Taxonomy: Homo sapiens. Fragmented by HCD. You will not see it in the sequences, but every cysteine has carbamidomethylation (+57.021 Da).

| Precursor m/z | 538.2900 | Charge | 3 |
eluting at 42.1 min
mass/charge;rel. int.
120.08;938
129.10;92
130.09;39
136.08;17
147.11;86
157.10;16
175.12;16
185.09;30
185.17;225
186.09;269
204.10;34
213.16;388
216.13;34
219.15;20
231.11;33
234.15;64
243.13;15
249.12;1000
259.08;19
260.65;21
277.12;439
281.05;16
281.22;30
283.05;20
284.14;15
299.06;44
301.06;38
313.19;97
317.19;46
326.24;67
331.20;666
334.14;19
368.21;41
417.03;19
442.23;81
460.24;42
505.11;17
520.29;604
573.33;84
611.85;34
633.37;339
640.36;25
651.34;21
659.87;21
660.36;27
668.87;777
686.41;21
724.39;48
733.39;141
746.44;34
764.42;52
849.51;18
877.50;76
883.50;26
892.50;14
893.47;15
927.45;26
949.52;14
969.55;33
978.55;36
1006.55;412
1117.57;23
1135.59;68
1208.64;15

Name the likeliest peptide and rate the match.
  FEGGPRPWILEPSK (confidence 0.99)

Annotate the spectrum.
147.11 (y1), 234.15 (y2), 331.20 (y3), 460.24 (y4), 573.33 (y5), 686.41 (y6), 969.55 (y8), 611.85 (y10++), 640.36 (y11++), 668.87 (y12++), 733.39 (y13++), 277.12 (b2), 334.14 (b3), 927.45 (b8), 129.10 (y1-H2O), 130.09 (y1-NH3), 216.13 (y2-H2O), 313.19 (y3-H2O), 157.10 (y3-H2O++), 442.23 (y4-H2O), 659.87 (y12-H2O++), 660.36 (y12-NH3++), 724.39 (y13-H2O++), 249.12 (a2), 185.09 (internal PS), 243.13 (internal LE), 284.14 (internal PW), 368.21 (internal GGPR), 120.08 (imm(F))

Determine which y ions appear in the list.
y1, y2, y3, y4, y5, y6, y8, y10, y11, y12 and y13.

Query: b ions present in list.
b2, b3 and b8.

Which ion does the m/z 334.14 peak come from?
Peak m/z 334.14 -> b3: the first 3 residues (FEG), charge 1+.

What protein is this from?
Nuclear pore membrane glycoprotein 210 (NUP210, Q8TEM1), residues 664 to 677.